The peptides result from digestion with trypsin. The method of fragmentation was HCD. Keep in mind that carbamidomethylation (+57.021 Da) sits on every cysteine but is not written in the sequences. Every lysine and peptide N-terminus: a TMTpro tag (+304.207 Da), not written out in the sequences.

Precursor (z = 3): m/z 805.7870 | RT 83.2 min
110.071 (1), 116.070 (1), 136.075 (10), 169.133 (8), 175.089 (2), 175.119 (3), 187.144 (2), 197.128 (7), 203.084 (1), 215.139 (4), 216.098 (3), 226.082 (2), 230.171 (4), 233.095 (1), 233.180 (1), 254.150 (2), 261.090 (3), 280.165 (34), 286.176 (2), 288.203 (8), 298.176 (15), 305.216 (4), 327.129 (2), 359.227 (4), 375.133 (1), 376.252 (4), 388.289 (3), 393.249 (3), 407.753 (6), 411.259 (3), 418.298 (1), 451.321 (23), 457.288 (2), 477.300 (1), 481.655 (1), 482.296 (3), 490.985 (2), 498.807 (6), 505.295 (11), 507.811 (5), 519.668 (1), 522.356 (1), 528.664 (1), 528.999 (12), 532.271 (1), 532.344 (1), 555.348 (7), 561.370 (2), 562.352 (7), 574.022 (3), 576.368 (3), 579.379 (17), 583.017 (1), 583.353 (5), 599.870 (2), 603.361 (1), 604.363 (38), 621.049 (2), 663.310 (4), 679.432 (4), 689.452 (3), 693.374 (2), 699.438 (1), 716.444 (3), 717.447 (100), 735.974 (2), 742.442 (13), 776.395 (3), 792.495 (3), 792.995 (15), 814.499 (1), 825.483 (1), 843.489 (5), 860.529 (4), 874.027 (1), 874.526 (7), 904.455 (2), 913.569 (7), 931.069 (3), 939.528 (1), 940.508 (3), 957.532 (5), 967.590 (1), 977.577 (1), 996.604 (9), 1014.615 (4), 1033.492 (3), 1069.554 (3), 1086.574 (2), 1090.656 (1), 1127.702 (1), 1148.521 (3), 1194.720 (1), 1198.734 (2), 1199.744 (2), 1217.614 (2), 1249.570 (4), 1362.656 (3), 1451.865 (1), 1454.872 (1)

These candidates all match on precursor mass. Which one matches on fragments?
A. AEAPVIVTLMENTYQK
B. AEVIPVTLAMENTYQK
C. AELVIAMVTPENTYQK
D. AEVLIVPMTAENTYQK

Option B. Ion types: b and y; matched: 10 for A, 16 for B, 9 for C and 10 for D.

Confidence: 99%
Peak assignments: 136.075 -> Y immonium, 169.133 -> internal-PV-CO, 175.089 -> internal-AM-CO, 187.144 -> internal-TL-CO, 197.128 -> internal-PV, 203.084 -> internal-AM, 215.139 -> internal-TL, 216.098 -> internal-NT, 233.095 -> internal-ME-CO, 261.090 -> internal-ME, 280.165 -> internal-PVT-H2O, 286.176 -> internal-TLA, 298.176 -> internal-PVT, 305.216 -> intact tag, 375.133 -> internal-MEN, 376.252 -> b1, 411.259 -> internal-IPVT, 451.321 -> y1, 477.300 -> a2, 482.296 -> internal-PVTLA, 505.295 -> b2, 561.370 -> y2-H2O, 562.352 -> y2-NH3, 576.368 -> a3, 579.379 -> y2, 604.363 -> b3, 689.452 -> a4, 699.438 -> b4-H2O, 717.447 -> b4, 742.442 -> y3, 814.499 -> b5, 825.483 -> y4-H2O, 843.489 -> y4, 913.569 -> b6, 939.528 -> y5-H2O, 940.508 -> y5-NH3, 957.532 -> y5, 996.604 -> b7-H2O, 1014.615 -> b7, 1069.554 -> y6-NH3, 1086.574 -> y6, 1127.702 -> b8, 1198.734 -> b9, 1199.744 -> b9 isotope, 1217.614 -> y7